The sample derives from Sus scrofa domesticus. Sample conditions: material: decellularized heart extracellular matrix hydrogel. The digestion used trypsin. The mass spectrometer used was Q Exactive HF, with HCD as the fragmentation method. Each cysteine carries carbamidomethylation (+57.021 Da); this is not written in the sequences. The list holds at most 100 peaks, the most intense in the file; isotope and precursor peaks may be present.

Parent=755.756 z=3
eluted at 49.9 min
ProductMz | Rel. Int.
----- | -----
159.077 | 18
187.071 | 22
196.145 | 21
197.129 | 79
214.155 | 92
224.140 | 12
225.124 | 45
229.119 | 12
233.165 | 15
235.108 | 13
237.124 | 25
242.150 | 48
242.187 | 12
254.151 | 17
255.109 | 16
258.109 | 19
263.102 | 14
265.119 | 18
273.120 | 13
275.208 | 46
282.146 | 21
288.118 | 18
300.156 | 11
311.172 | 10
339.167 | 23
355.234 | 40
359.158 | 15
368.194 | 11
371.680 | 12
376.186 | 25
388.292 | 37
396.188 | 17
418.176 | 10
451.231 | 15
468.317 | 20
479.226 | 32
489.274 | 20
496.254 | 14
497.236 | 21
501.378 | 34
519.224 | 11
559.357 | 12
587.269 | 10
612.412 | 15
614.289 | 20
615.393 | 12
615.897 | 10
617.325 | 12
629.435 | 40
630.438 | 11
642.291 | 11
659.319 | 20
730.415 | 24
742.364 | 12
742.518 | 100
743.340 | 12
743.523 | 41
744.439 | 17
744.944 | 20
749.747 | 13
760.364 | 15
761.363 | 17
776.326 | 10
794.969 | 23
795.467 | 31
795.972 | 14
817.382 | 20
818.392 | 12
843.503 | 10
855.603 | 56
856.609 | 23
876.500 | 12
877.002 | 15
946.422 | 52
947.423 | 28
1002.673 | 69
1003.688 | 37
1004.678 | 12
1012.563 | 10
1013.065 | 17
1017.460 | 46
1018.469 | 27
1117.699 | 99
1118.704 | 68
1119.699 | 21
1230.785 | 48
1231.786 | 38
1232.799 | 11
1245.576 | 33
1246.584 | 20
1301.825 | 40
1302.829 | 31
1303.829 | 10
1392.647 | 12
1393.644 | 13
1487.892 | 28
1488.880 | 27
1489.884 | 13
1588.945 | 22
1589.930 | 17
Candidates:
* QLGGGTYTGEALDFILQIIKK, near certain, 99%
Modified residues: none
Chemical formula: C104H169N25O31
Intensity explained: 79%
Bond coverage: 14 of 20
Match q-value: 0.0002
Observed mass: 2264.246 Da
What each peak is:
| m/z | ion |
|---|---|
| 742.52 | y6 |
| 1117.70 | y9 |
| 214.16 | a2 |
| 1002.67 | y8 |
| 1118.70 | y9 iso1 |
| 855.60 | y7 |
| 946.42 | b10-H2O |
| 1230.79 | y10 |
| 242.15 | b2 |
| 1017.46 | b11-H2O |
| 275.21 | y2 |
| 225.12 | b2-NH3 |
| 743.52 | y6 iso1 |
| 629.44 | y5 |
| 1301.83 | y11 |
| 355.23 | int ILQ |
| 1231.79 | y10 iso1 |
| 388.29 | y3 |
| 501.38 | y4 |
| 1245.58 | b13-H2O |
| 795.47 | y14²⁺ iso1 |
| 1302.83 | y11 iso1 |
| 1487.89 | y13 |
| 947.42 | b10-H2O iso1 |
| 1018.47 | b11-H2O iso1 |
| 376.19 | int LDF |
| 237.12 | int TY-CO |
| 794.97 | y14²⁺ |
| 856.61 | y7 iso1 |
| 339.17 | b4-NH3 |
| 187.07 | int GE |
| 1588.95 | y14 |
| 1119.70 | y9 iso2 |
| 497.24 | b6-NH3 |
| 282.15 | b3-NH3 |
| 817.38 | b9-H2O |
| 659.32 | b7-H2O |
| 468.32 | int ILQI |
| 744.94 | y13²⁺ iso1 |
| 1246.58 | b13-H2O iso1 |
| 489.27 | int LDFI |
| 258.11 | int GEA |
| 159.08 | int GT |
| 265.12 | int TY |
| 288.12 | int TGE |
| 1013.07 | y19²⁺ iso1 |
| 744.44 | y13²⁺ |
| 396.19 | b5-NH3 |
| 760.36 | b8-H2O |
| 359.16 | int TGEA |
| 612.41 | y5-NH3 |
| 877.00 | y15²⁺ iso1 |
| 795.97 | y14²⁺ iso2 |
| 496.25 | b6-H2O |
| 263.10 | int DF |
| 1393.64 | b14-H2O iso1 |
| 273.12 | int GGGT |
| 235.11 | int DF-CO |
| 749.75 | parent-H2O³⁺ |
| 242.19 | int IK |
| 559.36 | y9²⁺ |
| 876.50 | y15²⁺ |
| 229.12 | int LD |
| 224.14 | b2-H2O |
| 1392.65 | b14-H2O |
| 818.39 | b9-H2O iso1 |
| 1232.80 | y10 iso2 |
| 300.16 | int ALD |
| 630.44 | y5 iso1 |
| 1303.83 | y11 iso2 |
| 1012.56 | y19²⁺ |